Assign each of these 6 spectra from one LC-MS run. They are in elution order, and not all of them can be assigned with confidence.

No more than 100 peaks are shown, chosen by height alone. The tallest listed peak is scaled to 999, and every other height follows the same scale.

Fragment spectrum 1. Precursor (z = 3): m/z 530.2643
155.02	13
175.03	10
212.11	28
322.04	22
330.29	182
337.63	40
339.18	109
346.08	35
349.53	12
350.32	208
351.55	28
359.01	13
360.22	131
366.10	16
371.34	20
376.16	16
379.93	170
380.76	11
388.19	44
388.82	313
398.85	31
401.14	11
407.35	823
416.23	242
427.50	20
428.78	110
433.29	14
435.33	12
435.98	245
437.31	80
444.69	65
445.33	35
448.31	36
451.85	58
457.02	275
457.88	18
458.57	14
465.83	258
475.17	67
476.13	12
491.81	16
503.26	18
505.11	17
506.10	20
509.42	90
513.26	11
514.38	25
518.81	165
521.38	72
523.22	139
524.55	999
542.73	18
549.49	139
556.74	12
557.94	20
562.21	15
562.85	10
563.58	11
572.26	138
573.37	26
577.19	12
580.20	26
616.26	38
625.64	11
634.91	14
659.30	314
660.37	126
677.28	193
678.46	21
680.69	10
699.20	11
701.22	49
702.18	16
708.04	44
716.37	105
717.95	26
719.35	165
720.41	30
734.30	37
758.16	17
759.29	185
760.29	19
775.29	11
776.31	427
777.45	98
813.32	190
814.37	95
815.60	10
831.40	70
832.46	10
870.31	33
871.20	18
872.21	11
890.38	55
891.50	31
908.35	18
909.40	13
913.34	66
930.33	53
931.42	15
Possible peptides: unidentified

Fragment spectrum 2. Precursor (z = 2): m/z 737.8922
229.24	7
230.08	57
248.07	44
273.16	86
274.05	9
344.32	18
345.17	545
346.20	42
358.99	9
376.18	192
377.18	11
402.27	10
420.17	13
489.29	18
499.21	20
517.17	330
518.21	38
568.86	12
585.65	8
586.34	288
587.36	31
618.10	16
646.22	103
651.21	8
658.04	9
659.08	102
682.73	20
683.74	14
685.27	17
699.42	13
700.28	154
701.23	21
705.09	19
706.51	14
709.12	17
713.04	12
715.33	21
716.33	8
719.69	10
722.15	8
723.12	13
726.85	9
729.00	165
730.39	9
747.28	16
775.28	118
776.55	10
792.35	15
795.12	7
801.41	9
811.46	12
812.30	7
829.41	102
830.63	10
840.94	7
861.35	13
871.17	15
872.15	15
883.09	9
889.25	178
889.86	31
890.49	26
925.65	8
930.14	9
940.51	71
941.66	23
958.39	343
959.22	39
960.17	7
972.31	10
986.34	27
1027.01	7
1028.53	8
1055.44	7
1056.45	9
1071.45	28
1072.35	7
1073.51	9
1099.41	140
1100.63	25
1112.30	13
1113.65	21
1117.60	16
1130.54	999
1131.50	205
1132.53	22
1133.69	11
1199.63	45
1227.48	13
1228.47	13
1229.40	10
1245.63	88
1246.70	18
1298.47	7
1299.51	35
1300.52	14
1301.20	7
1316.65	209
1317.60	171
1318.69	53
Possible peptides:
* [TMT6plex]-N[Deamidated]GDEENPLK[TMT6plex], probability 98%
Intensity explained: 70%
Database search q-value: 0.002
From protein: RNA-binding protein 5 (RBM5, P52756)
Taxon: Homo sapiens
Labelled peaks: 345.17 b1, 376.18 y1, 377.18 y1 isotope, 517.17 b3, 518.21 b3 isotope, 586.34 y3, 587.36 y3 isotope, 646.22 b4, 700.28 y4, 701.23 y4 isotope, 729.00 prec-H2O²⁺, 775.28 b5, 829.41 y5, 889.25 b6, 940.51 y6-H2O, 941.66 y6-H2O isotope, 958.39 y6, 959.22 y6 isotope, 986.34 b7, 1071.45 a8, 1099.41 b8, 1130.54 y8, 1131.50 y8 isotope

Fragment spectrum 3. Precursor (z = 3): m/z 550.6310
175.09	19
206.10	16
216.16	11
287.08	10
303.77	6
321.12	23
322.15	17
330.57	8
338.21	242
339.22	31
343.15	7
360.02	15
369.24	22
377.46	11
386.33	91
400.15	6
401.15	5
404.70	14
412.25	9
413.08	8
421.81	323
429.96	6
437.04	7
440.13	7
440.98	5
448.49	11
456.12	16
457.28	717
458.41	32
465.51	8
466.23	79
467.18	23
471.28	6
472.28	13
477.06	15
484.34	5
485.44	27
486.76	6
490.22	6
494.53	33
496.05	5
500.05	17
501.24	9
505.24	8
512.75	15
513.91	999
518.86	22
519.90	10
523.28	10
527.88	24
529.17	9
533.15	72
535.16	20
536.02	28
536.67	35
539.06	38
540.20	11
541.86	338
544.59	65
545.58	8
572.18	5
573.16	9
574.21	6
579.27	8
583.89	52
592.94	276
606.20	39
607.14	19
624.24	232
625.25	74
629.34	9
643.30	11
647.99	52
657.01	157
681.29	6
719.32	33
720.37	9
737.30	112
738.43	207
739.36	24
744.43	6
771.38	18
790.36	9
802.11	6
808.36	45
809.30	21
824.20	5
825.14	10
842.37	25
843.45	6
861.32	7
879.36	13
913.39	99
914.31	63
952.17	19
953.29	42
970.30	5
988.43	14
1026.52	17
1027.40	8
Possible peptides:
* [TMT6plex]-LN[Deamidated]GQQAALASQYR, probability 99%
Intensity explained: 74%
From protein: Protein PRRC2C (PRRC2C, Q9Y520)
Taxon: Homo sapiens
Labelled peaks: 321.12 y2-NH3, 338.21 y2, 369.24 y6²⁺, 386.33 b5²⁺, 421.81 b6²⁺, 457.28 b7²⁺, 466.23 y3, 467.18 y3 isotope, 513.91 b8²⁺, 535.16 y4-H2O, 544.59 prec-H2O³⁺, 583.89 b10-H2O²⁺, 592.94 b10²⁺, 606.20 y5-H2O, 607.14 y5-H2O isotope, 624.24 y5, 647.99 b11-H2O²⁺, 657.01 b11²⁺, 719.32 y6-H2O, 720.37 y6-H2O isotope, 737.30 y6, 738.43 b12²⁺, 808.36 y7, 809.30 y7 isotope, 842.37 b6, 843.45 b6 isotope, 913.39 b7, 914.31 b7 isotope

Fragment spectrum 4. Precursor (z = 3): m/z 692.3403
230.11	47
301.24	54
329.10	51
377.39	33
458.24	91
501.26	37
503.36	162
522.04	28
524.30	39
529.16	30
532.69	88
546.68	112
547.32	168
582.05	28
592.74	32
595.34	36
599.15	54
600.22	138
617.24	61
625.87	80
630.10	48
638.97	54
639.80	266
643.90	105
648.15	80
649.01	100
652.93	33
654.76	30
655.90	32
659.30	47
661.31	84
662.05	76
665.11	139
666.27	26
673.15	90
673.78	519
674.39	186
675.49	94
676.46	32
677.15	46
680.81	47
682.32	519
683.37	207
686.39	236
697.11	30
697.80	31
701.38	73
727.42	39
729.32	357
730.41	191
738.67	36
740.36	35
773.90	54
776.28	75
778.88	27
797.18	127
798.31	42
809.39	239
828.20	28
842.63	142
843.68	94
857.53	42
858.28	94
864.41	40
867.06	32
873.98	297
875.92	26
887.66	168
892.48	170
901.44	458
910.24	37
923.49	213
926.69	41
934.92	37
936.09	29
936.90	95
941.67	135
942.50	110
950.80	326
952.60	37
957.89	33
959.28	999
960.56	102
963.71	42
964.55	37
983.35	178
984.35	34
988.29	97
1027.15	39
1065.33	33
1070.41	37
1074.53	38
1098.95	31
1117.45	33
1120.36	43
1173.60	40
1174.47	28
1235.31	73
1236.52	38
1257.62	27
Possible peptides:
* [TMT6plex]-VEAAEIVEGEDSAYSVR plus a sodium ion in place of a proton (+21.982 Da), site not determined, probability 90%
From protein: Filamin-C (FLNC, Q14315)
Taxon: Homo sapiens
Labelled peaks: 329.10 b1, 458.24 b2, 501.26 a3, 524.30 y4, 529.16 b3, 546.68 b8²⁺, 595.34 y5, 600.22 b4, 617.24 y11²⁺, 639.80 b10²⁺, 673.78 y12²⁺, 682.32 y6, 683.37 y6 isotope, 686.39 prec-H2O³⁺, 729.32 b5, 730.41 b5 isotope, 773.90 y14²⁺, 797.18 y7, 798.31 y7 isotope, 809.39 y15²⁺, 842.63 b6, 843.68 b6 isotope, 858.28 b14²⁺, 873.98 y16²⁺, 892.48 b15-H2O²⁺, 901.44 b15²⁺, 923.49 b7-H2O, 941.67 b7, 950.80 b16²⁺, 983.35 y9, 984.35 y9 isotope

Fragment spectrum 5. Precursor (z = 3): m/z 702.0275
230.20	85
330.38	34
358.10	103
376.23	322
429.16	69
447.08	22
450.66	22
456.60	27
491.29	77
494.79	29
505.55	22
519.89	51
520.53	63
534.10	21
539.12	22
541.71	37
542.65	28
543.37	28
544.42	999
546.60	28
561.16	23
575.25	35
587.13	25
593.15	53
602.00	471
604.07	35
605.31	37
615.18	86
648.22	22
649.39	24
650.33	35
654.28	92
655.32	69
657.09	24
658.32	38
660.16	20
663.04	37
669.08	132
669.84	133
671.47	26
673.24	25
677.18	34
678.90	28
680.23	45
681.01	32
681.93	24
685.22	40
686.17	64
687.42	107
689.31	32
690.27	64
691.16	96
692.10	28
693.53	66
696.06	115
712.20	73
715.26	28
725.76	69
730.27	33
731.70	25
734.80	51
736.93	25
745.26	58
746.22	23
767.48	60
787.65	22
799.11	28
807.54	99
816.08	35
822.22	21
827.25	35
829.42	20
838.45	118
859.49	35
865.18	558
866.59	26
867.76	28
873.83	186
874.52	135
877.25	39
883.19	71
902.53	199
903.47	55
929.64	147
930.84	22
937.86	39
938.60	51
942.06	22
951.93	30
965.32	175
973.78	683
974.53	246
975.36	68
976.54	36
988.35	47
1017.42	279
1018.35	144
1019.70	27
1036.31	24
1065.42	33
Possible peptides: no peptide assigned

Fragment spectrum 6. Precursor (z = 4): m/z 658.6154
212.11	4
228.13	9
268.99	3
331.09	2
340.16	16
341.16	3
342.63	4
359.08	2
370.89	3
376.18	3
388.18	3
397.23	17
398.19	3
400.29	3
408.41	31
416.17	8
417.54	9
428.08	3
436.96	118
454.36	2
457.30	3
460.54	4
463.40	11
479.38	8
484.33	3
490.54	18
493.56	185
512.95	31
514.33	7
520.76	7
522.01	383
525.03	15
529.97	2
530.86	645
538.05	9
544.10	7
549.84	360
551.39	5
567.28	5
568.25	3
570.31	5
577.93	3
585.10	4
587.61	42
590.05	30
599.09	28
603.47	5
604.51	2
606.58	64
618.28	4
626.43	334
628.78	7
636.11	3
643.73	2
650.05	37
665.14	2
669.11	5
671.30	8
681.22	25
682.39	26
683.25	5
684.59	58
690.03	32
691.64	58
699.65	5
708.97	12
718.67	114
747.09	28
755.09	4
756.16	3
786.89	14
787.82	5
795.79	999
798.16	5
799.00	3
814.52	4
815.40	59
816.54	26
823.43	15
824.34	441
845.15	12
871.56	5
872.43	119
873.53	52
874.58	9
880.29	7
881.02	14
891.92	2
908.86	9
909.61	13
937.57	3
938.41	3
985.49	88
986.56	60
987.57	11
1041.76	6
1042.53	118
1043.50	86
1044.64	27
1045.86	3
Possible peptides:
* [TMT6plex]-GLGGIGMGLGPGGQPIDANHLNK[TMT6plex], probability 90%
Intensity explained: 74%
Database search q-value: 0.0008
From protein: Heterogeneous nuclear ribonucleoprotein M (HNRNPM, P52272)
Taxon: Homo sapiens
Labelled peaks: 436.96 b8²⁺, 522.01 b10²⁺, 530.86 y13³⁺, 549.84 y14³⁺, 650.05 y17³⁺, 682.39 b14-H2O²⁺, 690.03 y10²⁺, 718.67 y11²⁺, 747.09 y12²⁺, 795.79 y13²⁺, 815.40 b7, 816.54 b7 isotope, 824.34 y14²⁺, 872.43 b8, 873.53 b8 isotope, 985.49 b9, 986.56 b9 isotope, 1042.53 b10, 1043.50 b10 isotope

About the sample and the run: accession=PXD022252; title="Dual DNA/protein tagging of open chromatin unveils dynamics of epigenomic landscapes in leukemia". Source organism: Homo sapiens. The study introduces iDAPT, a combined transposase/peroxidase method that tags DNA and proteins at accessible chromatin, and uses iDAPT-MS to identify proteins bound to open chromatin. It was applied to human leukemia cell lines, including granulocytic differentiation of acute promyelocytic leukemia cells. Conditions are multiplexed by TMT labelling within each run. Biotin-labelled nuclear lysates enriched on streptavidin beads, on-bead LysC/trypsin digestion, TMT labelling, pooling, basic reversed-phase fractionation into 24 fractions; nanoLC on Accucore C18, Orbitrap Fusion with SPS-MS3 TMT quantification. Sample details: material: nuclear lysate; extract: streptavidin enrichment of biotin-tagged chromatin proteins. The protease used was trypsin. Mass spectrometer LTQ Orbitrap, fragmentation CID. Fragment m/z values are accurate only to about 0.5.